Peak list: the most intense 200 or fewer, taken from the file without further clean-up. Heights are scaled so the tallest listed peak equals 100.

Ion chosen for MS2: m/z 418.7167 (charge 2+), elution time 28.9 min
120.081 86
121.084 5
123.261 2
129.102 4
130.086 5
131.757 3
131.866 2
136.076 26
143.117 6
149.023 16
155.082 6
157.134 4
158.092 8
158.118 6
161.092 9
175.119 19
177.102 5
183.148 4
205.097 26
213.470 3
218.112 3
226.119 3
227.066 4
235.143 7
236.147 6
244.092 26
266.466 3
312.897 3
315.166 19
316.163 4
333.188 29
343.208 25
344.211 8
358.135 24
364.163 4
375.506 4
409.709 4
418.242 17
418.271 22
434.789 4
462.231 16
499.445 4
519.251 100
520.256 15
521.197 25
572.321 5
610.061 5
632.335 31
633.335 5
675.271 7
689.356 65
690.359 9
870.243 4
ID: FGLGESAR
Estimated probability: 99%
Alternative assignments: n/a
PTMs: none; Elemental formula: C36H57N11O12; Calculated monoisotopic mass: 835.4188 Da; Precursor error: +0.0 ppm; Explained intensity: 57%; Organism: Candidatus Thiodictyon; Observed mass: 835.419 Da; Order taken from the database: S6-A7
Marked peaks: 175.12 y1; 333.19 y3; 462.23 y4; 519.25 y5; 632.34 y6; 689.36 y7; 205.10 b2; 158.09 y1-NH3; 316.16 y3-NH3; 177.10 a2; 409.71 parent-H2O^2; 120.08 imm F; 121.08 imm F M+1; 520.26 y5 M+1; 633.34 y6 M+1; 690.36 y7 M+1

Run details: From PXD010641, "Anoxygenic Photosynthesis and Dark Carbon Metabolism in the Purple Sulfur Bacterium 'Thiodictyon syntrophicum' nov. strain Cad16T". Taxon: Candidatus Thiodictyon syntrophicum str. Cad16. The sample: strain: Cad16T; genome: GCA_002813775.1; material: cells from in situ dialysis bag culture; medium: autotrophic Pfennig's medium II; setting: Lake Cadagno chemocline, in situ. The peptides result from digestion with trypsin. The measurements used Q Exactive as the mass spectrometer and HCD for fragmentation.